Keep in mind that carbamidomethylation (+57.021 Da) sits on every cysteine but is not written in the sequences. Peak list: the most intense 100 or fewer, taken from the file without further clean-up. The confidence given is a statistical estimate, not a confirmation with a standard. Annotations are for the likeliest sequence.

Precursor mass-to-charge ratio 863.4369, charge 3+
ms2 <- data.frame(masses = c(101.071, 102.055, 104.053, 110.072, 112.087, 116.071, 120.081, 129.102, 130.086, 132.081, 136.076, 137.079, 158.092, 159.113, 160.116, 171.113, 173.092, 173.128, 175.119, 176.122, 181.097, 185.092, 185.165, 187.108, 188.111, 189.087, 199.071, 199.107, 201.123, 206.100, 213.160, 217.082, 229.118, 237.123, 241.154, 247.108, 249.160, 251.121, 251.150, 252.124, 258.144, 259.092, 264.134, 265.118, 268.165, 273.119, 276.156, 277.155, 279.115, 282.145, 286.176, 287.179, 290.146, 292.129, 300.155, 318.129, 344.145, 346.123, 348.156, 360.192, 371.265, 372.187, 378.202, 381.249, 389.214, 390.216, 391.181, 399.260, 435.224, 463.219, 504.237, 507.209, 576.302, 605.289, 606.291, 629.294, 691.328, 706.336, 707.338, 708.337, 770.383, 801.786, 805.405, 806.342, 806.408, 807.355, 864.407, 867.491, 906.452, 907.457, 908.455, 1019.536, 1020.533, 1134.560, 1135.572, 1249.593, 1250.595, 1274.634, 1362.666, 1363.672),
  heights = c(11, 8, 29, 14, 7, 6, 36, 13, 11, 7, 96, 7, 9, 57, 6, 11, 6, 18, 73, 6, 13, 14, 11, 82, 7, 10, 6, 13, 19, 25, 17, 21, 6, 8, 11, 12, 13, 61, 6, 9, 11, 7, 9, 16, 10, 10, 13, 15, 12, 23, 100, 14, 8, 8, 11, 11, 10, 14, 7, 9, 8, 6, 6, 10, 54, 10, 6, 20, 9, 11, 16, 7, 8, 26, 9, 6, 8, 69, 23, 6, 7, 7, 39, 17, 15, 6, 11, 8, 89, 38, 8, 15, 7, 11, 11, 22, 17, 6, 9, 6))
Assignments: 175.119 = y1 | 290.146 = y2 | 389.214 = y3 | 504.237 = y4 | 605.289 = y5 | 706.336 = y6 | 805.405 = y7 | 906.452 = y8 | 1019.536 = y9 | 1134.560 = y10 | 1249.593 = y11 | 1362.666 = y12 | 187.108 = b2 | 286.176 = b3 | 399.260 = b4 | 158.092 = y1-NH3 | 273.119 = y2-NH3 | 372.187 = y3-NH3 | 268.165 = b3-H2O | 381.249 = b4-H2O | 159.113 = a2 | 371.265 = a4 | 171.113 = int. TP-CO | 173.128 = int. TV-CO | 181.097 = int. TP-H2O | 185.165 = int. VL-CO | 189.087 = int. TD-CO | 199.071 = int. TD-H2O | 199.107 = int. TP | 201.123 = int. TV | 213.160 = int. VL | 217.082 = int. TD | 229.118 = int. ID | 237.123 = int. YT-CO | 247.108 = int. YT-H2O | 249.160 = int. LY-CO | 265.118 = int. YT | 277.155 = int. LY | 282.145 = int. TTP-H2O | 300.155 = int. TTP | 318.129 = int. TTD | 344.145 = int. IDD | 360.192 = int. LYT-H2O | 378.202 = int. LYT | 463.219 = int. YTTP | 507.209 = int. YIDD | 576.302 = int. PTTYI | 691.328 = int. PTTYID | 112.087 = imm R-NH3 | 136.076 = imm Y | 137.079 = imm Y iso1 | 160.116 = a2 iso1 | 176.122 = y1 iso1 | 188.111 = b2 iso1 | 287.179 = b3 iso1 | 390.216 = y3 iso1 | 606.291 = y5 iso1 | 707.338 = y6 iso1 | 708.337 = y6 iso2 | 806.408 = y7 iso1 | 907.457 = y8 iso1 | 908.455 = y8 iso2 | 1020.533 = y9 iso1 | 1135.572 = y10 iso1 | 1250.595 = y11 iso1 | 1363.672 = y12 iso1
Candidate: SVVLYTTPTTYIDDITVTTDVDR
ID confidence: confident
Mods: none
Chemical formula: C114H182N26O42
Precursor error: -0.6 ppm
Backbone bonds with an ion: 15 of 22
Taxon: Rattus norvegicus
Precursor neutral mass: 2587.289 Da
Order not shown by the fragments: S1-V2, Y5-Y11

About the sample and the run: The sample analysed here came from Rattus norvegicus. Scent marks, urine or clitoral gland extracts diluted in 25 mM ammonium bicarbonate, in-solution trypsin digestion; nanoLC C18 (50 cm) 3-40% acetonitrile gradient, Q Exactive or Q Exactive HF, DDA top-10 HCD, label-free quantification. Conditions of this sample: method: nanoLC-MS/MS, data-dependent acquisition, label-free. Digestion: trypsin.